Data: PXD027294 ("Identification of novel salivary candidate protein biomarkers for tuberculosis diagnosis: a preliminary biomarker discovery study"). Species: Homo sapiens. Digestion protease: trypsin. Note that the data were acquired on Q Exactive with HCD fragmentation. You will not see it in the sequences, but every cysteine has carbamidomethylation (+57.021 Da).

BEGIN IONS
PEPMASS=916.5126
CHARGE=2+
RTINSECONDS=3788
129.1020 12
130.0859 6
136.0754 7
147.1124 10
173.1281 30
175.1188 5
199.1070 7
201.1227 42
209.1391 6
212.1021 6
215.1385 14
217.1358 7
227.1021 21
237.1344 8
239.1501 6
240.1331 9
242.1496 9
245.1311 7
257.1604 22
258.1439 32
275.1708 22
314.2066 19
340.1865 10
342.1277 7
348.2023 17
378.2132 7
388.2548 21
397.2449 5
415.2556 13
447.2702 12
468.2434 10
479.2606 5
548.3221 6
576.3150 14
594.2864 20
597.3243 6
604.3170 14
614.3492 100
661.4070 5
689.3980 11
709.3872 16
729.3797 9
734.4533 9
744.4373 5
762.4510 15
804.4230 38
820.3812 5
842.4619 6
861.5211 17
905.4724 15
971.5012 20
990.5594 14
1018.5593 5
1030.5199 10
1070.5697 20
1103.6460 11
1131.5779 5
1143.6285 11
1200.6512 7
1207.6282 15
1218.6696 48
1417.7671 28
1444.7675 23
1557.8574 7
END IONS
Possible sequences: {"SLLTPLHVEIDPEIQK": 0.99}
Mods: none
Elemental formula: C83H138N20O26
Precursor error: +0.8 ppm
Cleavages seen: 12 of 15
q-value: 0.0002
Protein match: Keratin, type II cytoskeletal 4 (KRT4, P19013)
Position in protein: 117-132
Protein's organism: Homo sapiens
Measured neutral mass: 1831.011 Da
Specificity: one end was not made by the enzyme
Order not fixed by the main ion series: S1-L2, P5-L6, P12-E13
Fragment annotation:
y5	614.3492
b11	1218.6696
b2	201.1227
y2-NH3	258.1439
a2	173.1281
y12	1417.7671
b13	1444.7675
y2-H2O	257.1604
y2	275.1708
int(PE)	227.1021
y3	388.2548
y9	1070.5697
y8	971.5012
b3	314.2066
int(PLH)	348.2023
b8	861.5211
y12++	709.3872
y10	1207.6282
b7	762.4510
int(PLHVE)	576.3150
int(LT)	215.1385
b9	990.5594
y10++	604.3170
b4	415.2556
int(PLHV)	447.2702
y1-H2O	129.1020
int(PLHVEI)	689.3980
b10	1103.6460
int(PEIQ)	468.2434
y1	147.1124
int(PEI)	340.1865
a7	734.4533
int(IQ)	242.1496
y6	729.3797
int(HV)	237.1344
int(TP)	199.1070
b14	1557.8574
int(DPE)	342.1277
b11-H2O	1200.6512
y5-NH3	597.3243
int(HV-CO)	209.1391
y7	842.4619
y1-NH3	130.0859
b4-H2O	397.2449
b7-H2O	744.4373
int(LHVE)	479.2606